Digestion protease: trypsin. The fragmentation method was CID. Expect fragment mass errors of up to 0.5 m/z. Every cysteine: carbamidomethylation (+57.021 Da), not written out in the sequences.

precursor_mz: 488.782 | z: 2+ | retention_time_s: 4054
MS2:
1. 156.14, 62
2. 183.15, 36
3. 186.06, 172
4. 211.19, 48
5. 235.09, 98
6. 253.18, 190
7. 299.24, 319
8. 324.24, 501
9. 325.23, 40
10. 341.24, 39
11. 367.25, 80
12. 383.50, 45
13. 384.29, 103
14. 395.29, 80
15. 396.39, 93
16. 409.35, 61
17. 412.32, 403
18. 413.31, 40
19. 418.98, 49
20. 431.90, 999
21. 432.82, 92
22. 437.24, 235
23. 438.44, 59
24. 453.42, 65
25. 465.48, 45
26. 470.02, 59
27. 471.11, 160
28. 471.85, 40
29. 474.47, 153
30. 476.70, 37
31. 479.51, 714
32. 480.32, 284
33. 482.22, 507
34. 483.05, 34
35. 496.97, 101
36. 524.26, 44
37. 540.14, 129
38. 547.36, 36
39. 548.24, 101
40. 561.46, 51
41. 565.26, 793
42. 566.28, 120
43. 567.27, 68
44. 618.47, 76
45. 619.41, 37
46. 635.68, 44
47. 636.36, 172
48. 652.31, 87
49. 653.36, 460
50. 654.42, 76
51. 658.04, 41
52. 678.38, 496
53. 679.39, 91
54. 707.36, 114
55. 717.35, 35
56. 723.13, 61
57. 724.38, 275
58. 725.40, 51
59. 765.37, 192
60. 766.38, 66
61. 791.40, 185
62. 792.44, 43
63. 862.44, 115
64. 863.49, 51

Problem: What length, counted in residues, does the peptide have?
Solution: 9 residues long.

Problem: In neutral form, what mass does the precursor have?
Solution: The calculation (m/z − 1.00728) × 2 returns 975.549 Da.

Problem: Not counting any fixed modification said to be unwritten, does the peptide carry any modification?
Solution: The answer is no.

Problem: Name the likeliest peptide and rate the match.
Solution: ANLIQIAPH (firm, 99%)

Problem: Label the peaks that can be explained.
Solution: 156.14 y1 | 253.18 y2 | 324.24 y3 | 437.24 y4 | 565.26 y5 | 678.38 y6 | 791.40 y7 | 396.39 y7^2 | 453.42 y8^2 | 186.06 b2 | 299.24 b3 | 412.32 b4 | 653.36 b6 | 724.38 b7 | 235.09 y2-H2O | 548.24 y5-NH3 | 395.29 b4-NH3 | 636.36 b6-NH3 | 707.36 b7-NH3 | 479.51 prec-H2O^2 | 413.31 b4 M+1 | 566.28 y5 M+1 | 654.42 b6 M+1 | 679.39 y6 M+1 | 725.40 b7 M+1 | 792.44 y7 M+1

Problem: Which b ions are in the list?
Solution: b2, b3, b4, b6 and b7.